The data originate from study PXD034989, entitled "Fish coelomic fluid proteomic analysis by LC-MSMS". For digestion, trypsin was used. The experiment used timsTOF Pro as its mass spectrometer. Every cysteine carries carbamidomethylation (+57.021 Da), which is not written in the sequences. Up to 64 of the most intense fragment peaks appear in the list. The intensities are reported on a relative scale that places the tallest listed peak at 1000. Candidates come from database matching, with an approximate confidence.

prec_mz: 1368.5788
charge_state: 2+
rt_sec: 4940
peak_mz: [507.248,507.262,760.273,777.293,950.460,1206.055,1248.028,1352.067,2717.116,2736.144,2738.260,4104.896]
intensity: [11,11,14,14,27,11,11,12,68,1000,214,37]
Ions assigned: 507.262 -> y4+, 950.460 -> y8+, 777.293 -> b6+, 760.273 -> b6-NH3+, 2736.144 -> precursor+
Interpretation: ENCMEINFNEQDYVNDTICSLK (prob. 0.60)
Measured neutral mass: 2735.143 Da